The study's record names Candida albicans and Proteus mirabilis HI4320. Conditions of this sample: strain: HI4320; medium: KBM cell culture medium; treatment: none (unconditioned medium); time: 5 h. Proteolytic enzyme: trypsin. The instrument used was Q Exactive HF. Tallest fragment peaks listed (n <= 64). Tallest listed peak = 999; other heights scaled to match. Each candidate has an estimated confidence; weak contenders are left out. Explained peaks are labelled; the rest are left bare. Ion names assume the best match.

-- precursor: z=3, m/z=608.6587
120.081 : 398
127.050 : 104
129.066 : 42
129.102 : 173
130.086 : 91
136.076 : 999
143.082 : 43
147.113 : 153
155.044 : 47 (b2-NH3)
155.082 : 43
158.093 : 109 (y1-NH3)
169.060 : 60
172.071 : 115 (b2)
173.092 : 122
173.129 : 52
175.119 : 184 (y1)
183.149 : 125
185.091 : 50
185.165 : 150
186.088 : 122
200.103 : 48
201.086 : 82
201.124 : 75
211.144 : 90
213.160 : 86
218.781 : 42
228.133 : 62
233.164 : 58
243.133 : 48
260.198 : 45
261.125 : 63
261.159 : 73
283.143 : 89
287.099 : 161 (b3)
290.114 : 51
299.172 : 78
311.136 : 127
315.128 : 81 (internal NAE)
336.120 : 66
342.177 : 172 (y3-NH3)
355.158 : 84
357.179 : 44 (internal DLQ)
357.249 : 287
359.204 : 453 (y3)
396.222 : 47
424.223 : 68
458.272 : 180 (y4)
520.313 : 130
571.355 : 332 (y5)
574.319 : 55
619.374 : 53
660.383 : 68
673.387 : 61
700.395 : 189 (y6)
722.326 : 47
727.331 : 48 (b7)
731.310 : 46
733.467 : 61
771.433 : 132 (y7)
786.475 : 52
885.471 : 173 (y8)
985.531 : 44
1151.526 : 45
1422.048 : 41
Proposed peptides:
1. GNDLQQALVNAELVPSR - 0.99
Modified residues: none
Chemical formula: C77H130N24O27
Intensity explained: 32%
Backbone bonds with an ion: 10 of 16
Source protein: Tyrosine--tRNA ligase (tyrS, B4EWL6)
Species: Proteus mirabilis
Neutral mass: 1822.954 Da